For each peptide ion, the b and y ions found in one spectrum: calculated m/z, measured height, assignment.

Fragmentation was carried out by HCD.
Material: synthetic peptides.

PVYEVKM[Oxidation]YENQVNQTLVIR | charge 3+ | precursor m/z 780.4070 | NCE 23
<peaks>
(175.1190; 126) <y1>
(197.1284; 353) <b2>
(288.2030; 130) <y2>
(360.1918; 92) <b3>
(365.2345; 12) <y6^2>
(387.2714; 146) <y3>
(422.2560; 73) <y7^2>
(471.7902; 34) <y8^2>
(489.2344; 136) <b4>
(500.3555; 111) <y4>
(513.7519; 17) <b8^2>
(535.8195; 44) <y9^2>
(578.2732; 95) <b9^2>
(588.3028; 179) <b5>
(592.8409; 63) <y10^2>
(601.4032; 238) <y5>
(635.2946; 120) <b10^2>
(657.3622; 11) <y11^2>
(699.3239; 556) <b11^2>
(716.3978; 31) <b6>
(729.4617; 210) <y6>
(738.8939; 15) <y12^2>
(748.8582; 348) <b12^2>
(805.8796; 102) <b13^2>
(812.4116; 21) <y13^2>
(843.5047; 1000) <y7>
(863.4332; 25) <b7>
(869.9089; 104) <b14^2>
(876.4591; 103) <y14^2>
(920.4327; 47) <b15^2>
(925.9933; 98) <y15^2>
(942.5731; 335) <y8>
(976.9747; 34) <b16^2>
(990.5146; 124) <y16^2>
(1026.4965; 74) <b8>
(1026.5089; 74) <b17^2>
(1070.6317; 64) <y9>
(1072.0463; 586) <y17^2>
(1083.0510; 27) <b18^2>
(1121.5804; 68) <y18^2>
(1155.5391; 81) <b9>
(1184.6746; 78) <y10>
(1269.5820; 60) <b10>
(1313.7172; 17) <y11>
(1397.6406; 31) <b11>
(1476.7805; 7) <y12>
(1496.7090; 39) <b12>
(1610.7520; 9) <b13>
</peaks>

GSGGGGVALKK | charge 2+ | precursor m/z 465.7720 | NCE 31
<peaks>
(145.0608; 283) <b2>
(147.1128; 346) <y1>
(202.0822; 59) <b3>
(259.1037; 72) <b4>
(275.2078; 439) <y2>
(279.7023; 46) <y5^2>
(308.2130; 90) <y6^2>
(336.7238; 232) <y7^2>
(365.2345; 364) <y8^2>
(388.2918; 233) <y3>
(393.7452; 1000) <y9^2>
(437.2613; 724) <y10^2>
(459.3289; 778) <y4>
(543.2521; 57) <b8>
(558.3973; 116) <y5>
(615.4188; 217) <y6>
(656.3362; 37) <b9>
(672.4403; 341) <y7>
(729.4617; 376) <y8>
(786.4832; 785) <y9>
(873.5153; 101) <y10>
</peaks>

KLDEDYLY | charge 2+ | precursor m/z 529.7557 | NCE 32
<peaks>
(182.0812; 1000) <y1>
(242.1863; 19) <b2>
(295.1652; 106) <y2>
(357.2133; 65) <b3>
(486.2558; 72) <b4>
(601.2828; 355) <b5>
(764.3461; 665) <b6>
(877.4302; 322) <b7>
</peaks>

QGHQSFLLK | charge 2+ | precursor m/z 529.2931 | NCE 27
<peaks>
(147.1128; 604) <y1>
(186.0873; 24) <b2>
(260.1969; 357) <y2>
(323.1462; 107) <b3>
(373.2809; 76) <y3>
(399.6983; 24) <b7^2>
(436.7531; 1000) <y7^2>
(451.2048; 31) <b4>
(465.2638; 124) <y8^2>
(607.3813; 322) <y5>
(685.3052; 75) <b6>
(735.4399; 379) <y6>
(798.3893; 234) <b7>
(872.4988; 224) <y7>
(911.4734; 151) <b8>
(929.5203; 50) <y8>
</peaks>

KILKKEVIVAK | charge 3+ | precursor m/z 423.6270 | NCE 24
<peaks>
(147.1128; 172) <y1>
(215.6548; 6) <y4^2>
(218.1499; 99) <y2>
(242.1863; 88) <b2>
(265.1891; 11) <y5^2>
(306.2338; 108) <b5^2>
(317.2183; 86) <y3>
(355.2704; 35) <b3>
(370.7551; 97) <b6^2>
(393.7578; 137) <y7^2>
(420.2893; 126) <b7^2>
(430.3024; 152) <y4>
(457.8053; 100) <y8^2>
(476.8313; 76) <b8^2>
(483.3653; 81) <b4>
(514.3474; 594) <y9^2>
(526.3655; 143) <b9^2>
(529.3708; 144) <y5>
(561.8841; 234) <b10^2>
(570.8893; 1000) <y10^2>
(611.4603; 17) <b5>
(658.4134; 177) <y6>
(740.5029; 10) <b6>
(786.5084; 77) <y7>
(839.5713; 9) <b7>
(914.6033; 18) <y8>
(952.6553; 9) <b8>
</peaks>

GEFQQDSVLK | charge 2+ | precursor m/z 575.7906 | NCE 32
<peaks>
(147.1128; 356) <y1>
(187.0713; 535) <b2>
(260.1969; 373) <y2>
(334.1397; 135) <b3>
(345.1951; 3) <y6^2>
(359.2653; 95) <y3>
(409.2243; 95) <y7^2>
(446.2973; 293) <y4>
(462.1983; 35) <b4>
(482.7585; 285) <y8^2>
(561.3243; 451) <y5>
(590.2569; 15) <b5>
(689.3828; 1000) <y6>
(817.4414; 491) <y7>
(891.3843; 11) <b8>
(964.5098; 498) <y8>
(1004.4683; 4) <b9>
</peaks>